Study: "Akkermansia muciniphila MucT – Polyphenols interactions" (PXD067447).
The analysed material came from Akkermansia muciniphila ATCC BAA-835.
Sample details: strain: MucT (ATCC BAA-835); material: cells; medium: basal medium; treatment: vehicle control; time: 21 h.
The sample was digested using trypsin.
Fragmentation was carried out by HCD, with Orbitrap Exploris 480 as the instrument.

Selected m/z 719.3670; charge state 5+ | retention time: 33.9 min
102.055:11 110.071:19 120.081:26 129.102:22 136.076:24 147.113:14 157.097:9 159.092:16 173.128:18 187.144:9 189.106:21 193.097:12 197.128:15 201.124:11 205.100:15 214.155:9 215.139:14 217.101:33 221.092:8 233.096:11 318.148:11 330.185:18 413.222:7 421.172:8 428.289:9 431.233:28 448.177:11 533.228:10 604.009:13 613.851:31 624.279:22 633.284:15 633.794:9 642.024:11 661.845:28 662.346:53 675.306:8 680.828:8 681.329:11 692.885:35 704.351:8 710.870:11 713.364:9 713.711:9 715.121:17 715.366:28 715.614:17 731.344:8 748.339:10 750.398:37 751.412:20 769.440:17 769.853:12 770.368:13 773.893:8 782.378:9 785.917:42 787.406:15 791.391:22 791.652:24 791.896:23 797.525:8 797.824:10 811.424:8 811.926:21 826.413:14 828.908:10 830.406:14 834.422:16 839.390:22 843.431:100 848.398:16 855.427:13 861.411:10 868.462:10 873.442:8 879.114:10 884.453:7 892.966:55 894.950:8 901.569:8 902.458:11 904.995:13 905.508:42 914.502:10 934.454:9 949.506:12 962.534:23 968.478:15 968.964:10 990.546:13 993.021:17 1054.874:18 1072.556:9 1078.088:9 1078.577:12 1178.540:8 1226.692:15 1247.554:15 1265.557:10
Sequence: ICLTPEDEGTHELGLSIVDADGTPLDKERMPIK
Chance of being right: 90%
Elemental formula: C154H254N40O54S2
Monoisotopic mass: 3591.7800 Da
Mass error: +5.2 ppm
Matched intensity: 39%
Bonds covered: 13 of 32
Precursor neutral mass: 3591.799 Da
Assigned peaks: y1 at 147.11 | y10 at 1226.69 | y10^2 at 613.85 | y12^2 at 692.89 | y13^2 at 750.40 | y14^2 at 785.92 | y15^2 at 843.43 | y16^2 at 892.97 | y17^2 at 949.51 | y18^2 at 993.02 | y18^3 at 662.35 | b2 at 217.10 | b3 at 330.19 | b4 at 431.23 | b14^2 at 748.34 | b16^2 at 848.40 | y1-18 at 129.10 | y15-18^2 at 834.42 | y16-17^2 at 884.45 | b4-18 at 413.22 | b16-18^2 at 839.39 | a2 at 189.11 | internal CLT at 318.15 | Imm-E at 102.06 | Imm-H at 110.07